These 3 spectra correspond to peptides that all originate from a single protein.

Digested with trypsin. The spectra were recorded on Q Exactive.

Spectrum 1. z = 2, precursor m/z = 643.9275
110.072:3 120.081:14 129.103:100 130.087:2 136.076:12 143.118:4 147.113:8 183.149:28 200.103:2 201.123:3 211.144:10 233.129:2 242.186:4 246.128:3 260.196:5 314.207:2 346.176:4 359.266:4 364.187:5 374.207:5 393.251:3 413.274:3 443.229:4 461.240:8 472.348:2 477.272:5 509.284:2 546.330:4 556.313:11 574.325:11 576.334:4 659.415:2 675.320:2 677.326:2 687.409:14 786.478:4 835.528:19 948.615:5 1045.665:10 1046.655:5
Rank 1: IKPIYSLIVLK
ID confidence: secure, 99%
Peak assignments:
129.103: y(1)-H2O
835.528: y(7)
687.409: PIYSLI internal
136.076: immonium Y
574.325: PIYSL internal
1045.665: y(9)
147.113: y(1)
461.240: PIYS internal
948.615: y(8)
477.272: IYSL internal
364.187: IYS internal
260.196: y(2)
374.207: PIY internal
359.266: y(3)
346.176: IYS-H2O internal
242.186: b(2)
413.274: SLIV internal
472.348: y(4)
130.087: y(1)-NH3
314.207: SLI internal

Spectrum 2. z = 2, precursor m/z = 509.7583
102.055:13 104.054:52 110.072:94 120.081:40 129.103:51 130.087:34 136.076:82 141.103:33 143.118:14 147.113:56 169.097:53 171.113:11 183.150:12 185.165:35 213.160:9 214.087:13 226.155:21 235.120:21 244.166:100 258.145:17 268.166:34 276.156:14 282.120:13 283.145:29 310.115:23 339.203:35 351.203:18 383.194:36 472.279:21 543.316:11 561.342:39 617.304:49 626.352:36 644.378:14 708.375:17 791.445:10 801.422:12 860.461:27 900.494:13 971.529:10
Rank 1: YFM(+15.99)PIGFK
ID confidence: secure, 99%
Peak assignments:
136.076: immonium Y
147.113: y(1)
104.054: immonium M
129.103: y(1)-H2O
120.081: immonium F
561.342: y(5)
268.166: PIG internal
130.087: y(1)-NH3
283.145: a(2)
351.203: y(3)
708.375: y(6)
644.378: y(6)-CH4SO
791.445: y(7)-CH4SO

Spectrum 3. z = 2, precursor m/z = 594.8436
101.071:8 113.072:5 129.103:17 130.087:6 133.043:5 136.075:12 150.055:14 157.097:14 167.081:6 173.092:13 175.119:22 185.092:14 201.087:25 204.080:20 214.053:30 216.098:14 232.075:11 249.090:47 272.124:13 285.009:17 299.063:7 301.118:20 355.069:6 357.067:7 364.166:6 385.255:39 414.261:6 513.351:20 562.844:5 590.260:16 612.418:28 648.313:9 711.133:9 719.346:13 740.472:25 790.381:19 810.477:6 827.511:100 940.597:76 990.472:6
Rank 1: TM(+15.99)ISQVKPIR
ID confidence: secure, 99%
Peak assignments:
827.511: y(7)
940.597: y(8)
249.090: b(2)
385.255: y(3)
612.418: y(5)
740.472: y(6)
175.119: y(1)
513.351: y(4)
185.092: b(2)-CH4SO
216.098: SQ internal
101.071: immonium Q
810.477: y(7)-NH3
414.261: y(7)++
562.844: parent-CH4SO++

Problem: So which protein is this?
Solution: Thioredoxin domain-containing protein (TPE_2389, S6A1R6, Treponema pedis).

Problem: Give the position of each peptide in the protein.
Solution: YFMPIGFK (42-49), IKPIYSLIVLK (122-132), TMISQVKPIR (183-192).

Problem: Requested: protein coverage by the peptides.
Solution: Covered residues: 29/360 (8%).